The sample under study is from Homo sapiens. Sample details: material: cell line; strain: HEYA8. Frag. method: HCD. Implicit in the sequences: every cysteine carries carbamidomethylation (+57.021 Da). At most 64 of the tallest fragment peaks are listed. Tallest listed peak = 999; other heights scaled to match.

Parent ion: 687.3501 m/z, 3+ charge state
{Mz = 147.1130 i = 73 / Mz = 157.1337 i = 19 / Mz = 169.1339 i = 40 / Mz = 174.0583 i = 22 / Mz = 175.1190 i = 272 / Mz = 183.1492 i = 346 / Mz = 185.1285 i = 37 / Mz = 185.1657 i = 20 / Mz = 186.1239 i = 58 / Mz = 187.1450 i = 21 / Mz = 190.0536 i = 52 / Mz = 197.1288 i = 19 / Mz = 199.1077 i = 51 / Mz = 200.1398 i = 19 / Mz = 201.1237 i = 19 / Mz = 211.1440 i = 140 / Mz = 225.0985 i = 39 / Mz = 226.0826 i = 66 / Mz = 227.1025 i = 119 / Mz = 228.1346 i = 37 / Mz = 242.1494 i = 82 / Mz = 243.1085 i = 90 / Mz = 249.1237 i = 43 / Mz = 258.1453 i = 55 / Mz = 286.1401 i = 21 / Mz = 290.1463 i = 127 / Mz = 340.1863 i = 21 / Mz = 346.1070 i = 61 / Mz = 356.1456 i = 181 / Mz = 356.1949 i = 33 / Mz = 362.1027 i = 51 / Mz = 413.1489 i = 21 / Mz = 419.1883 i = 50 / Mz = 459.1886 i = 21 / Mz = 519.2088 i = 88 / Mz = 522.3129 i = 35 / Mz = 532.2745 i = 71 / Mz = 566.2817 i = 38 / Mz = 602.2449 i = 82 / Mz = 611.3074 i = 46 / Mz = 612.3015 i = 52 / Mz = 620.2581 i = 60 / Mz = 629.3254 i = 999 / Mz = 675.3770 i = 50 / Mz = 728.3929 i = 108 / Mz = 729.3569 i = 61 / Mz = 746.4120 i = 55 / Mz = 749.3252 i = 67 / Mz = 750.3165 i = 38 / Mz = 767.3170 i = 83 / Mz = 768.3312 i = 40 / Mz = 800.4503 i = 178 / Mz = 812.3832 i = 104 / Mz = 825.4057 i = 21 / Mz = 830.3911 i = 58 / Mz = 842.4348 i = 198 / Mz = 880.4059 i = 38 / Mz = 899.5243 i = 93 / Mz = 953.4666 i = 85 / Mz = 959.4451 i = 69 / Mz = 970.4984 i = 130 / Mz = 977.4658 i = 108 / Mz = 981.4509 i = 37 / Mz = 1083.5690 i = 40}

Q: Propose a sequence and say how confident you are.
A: PIPEEYTFIQNVPLEDR (prob. 0.99)

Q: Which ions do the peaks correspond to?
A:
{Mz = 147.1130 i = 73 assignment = unassigned / Mz = 157.1337 i = 19 assignment = unassigned / Mz = 169.1339 i = 40 assignment = int. VP-CO / Mz = 174.0583 i = 22 assignment = unassigned / Mz = 175.1190 i = 272 assignment = y1 / Mz = 183.1492 i = 346 assignment = a2 / Mz = 185.1285 i = 37 assignment = unassigned / Mz = 185.1657 i = 20 assignment = unassigned / Mz = 186.1239 i = 58 assignment = unassigned / Mz = 187.1450 i = 21 assignment = unassigned / Mz = 190.0536 i = 52 assignment = unassigned / Mz = 197.1288 i = 19 assignment = int. VP / Mz = 199.1077 i = 51 assignment = int. PE-CO / Mz = 200.1398 i = 19 assignment = unassigned / Mz = 201.1237 i = 19 assignment = unassigned / Mz = 211.1440 i = 140 assignment = b2 / Mz = 225.0985 i = 39 assignment = unassigned / Mz = 226.0826 i = 66 assignment = unassigned / Mz = 227.1025 i = 119 assignment = int. PE / Mz = 228.1346 i = 37 assignment = unassigned / Mz = 242.1494 i = 82 assignment = int. IQ / Mz = 243.1085 i = 90 assignment = int. QN / Mz = 249.1237 i = 43 assignment = int. TF / Mz = 258.1453 i = 55 assignment = unassigned / Mz = 286.1401 i = 21 assignment = unassigned / Mz = 290.1463 i = 127 assignment = y2 / Mz = 340.1863 i = 21 assignment = int. IPE / Mz = 346.1070 i = 61 assignment = unassigned / Mz = 356.1456 i = 181 assignment = int. PEE / Mz = 356.1949 i = 33 assignment = int. IQN / Mz = 362.1027 i = 51 assignment = unassigned / Mz = 413.1489 i = 21 assignment = unassigned / Mz = 419.1883 i = 50 assignment = y3 / Mz = 459.1886 i = 21 assignment = unassigned / Mz = 519.2088 i = 88 assignment = int. PEEY / Mz = 522.3129 i = 35 assignment = unassigned / Mz = 532.2745 i = 71 assignment = y4 / Mz = 566.2817 i = 38 assignment = b5 / Mz = 602.2449 i = 82 assignment = unassigned / Mz = 611.3074 i = 46 assignment = y5-H2O / Mz = 612.3015 i = 52 assignment = y5-NH3 / Mz = 620.2581 i = 60 assignment = int. PEEYT / Mz = 629.3254 i = 999 assignment = y5 / Mz = 675.3770 i = 50 assignment = unassigned / Mz = 728.3929 i = 108 assignment = y6 / Mz = 729.3569 i = 61 assignment = unassigned / Mz = 746.4120 i = 55 assignment = unassigned / Mz = 749.3252 i = 67 assignment = unassigned / Mz = 750.3165 i = 38 assignment = unassigned / Mz = 767.3170 i = 83 assignment = unassigned / Mz = 768.3312 i = 40 assignment = unassigned / Mz = 800.4503 i = 178 assignment = unassigned / Mz = 812.3832 i = 104 assignment = b7-H2O / Mz = 825.4057 i = 21 assignment = y7-NH3 / Mz = 830.3911 i = 58 assignment = b7 / Mz = 842.4348 i = 198 assignment = y7 / Mz = 880.4059 i = 38 assignment = unassigned / Mz = 899.5243 i = 93 assignment = unassigned / Mz = 953.4666 i = 85 assignment = y8-NH3 / Mz = 959.4451 i = 69 assignment = b8-H2O / Mz = 970.4984 i = 130 assignment = y8 / Mz = 977.4658 i = 108 assignment = b8 / Mz = 981.4509 i = 37 assignment = unassigned / Mz = 1083.5690 i = 40 assignment = y9}

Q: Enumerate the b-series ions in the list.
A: b2, b5, b7 and b8.

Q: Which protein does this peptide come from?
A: Heterogeneous nuclear ribonucleoprotein U (HNRNPU, Q00839), residues 468 to 484.

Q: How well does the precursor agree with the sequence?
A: Compared with the calculated m/z (687.3494), the error amounts to +1.1 ppm.

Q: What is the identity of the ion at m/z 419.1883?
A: It is y3 at m/z 419.1883: the last 3 residues (EDR), charge 1+.